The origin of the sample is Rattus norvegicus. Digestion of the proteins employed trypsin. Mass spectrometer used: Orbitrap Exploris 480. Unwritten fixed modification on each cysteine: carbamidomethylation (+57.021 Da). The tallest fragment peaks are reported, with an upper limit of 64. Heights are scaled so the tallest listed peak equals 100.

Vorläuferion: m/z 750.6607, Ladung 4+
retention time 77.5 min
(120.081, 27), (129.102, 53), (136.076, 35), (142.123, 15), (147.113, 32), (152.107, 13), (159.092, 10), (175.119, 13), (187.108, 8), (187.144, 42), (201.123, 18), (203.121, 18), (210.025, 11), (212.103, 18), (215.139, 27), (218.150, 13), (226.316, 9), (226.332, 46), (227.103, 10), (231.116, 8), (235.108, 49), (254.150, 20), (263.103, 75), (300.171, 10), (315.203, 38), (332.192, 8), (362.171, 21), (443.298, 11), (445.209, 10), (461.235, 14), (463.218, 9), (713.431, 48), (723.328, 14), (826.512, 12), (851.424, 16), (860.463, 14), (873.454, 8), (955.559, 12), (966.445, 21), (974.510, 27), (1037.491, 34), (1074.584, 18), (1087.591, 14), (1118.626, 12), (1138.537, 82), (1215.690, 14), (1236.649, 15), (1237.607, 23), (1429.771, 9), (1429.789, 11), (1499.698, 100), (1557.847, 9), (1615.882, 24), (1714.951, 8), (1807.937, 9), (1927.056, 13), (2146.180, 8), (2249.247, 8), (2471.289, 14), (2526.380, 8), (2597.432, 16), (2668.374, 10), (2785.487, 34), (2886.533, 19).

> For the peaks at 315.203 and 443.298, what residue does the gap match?
The observed gap, 128.095, agrees with the residue mass of lysine (K), 128.095.

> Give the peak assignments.
y1 +K = 147.113; y2 +A = 218.150; y3 +P = 315.203; y4 +K = 443.298; y10 = 1215.690; y12 +VD = 1429.789; y14 +SV = 1615.882; y15 +V = 1714.951; y22 = 2526.380; y23 +A = 2597.432; y25 +GM = 2785.487; y26 +T = 2886.533; b2 +LT = 215.139; b10 = 1074.584; y1-H2O = 129.102; y2-NH3 = 201.123; b3-H2O = 254.150; b24-NH3 = 2668.374; a2 = 187.144; immonium F = 120.081

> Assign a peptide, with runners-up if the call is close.
LTGMAFRVPTPNVSVVDLTCRLEKPAK (confidence 99%)
Likely also present: GYYYEIPSIGAIR/2 at m/z 751.39, with y1 = 175.119; y7 = 713.431; y8 = 826.512; y9 = 955.559; y10 = 1118.626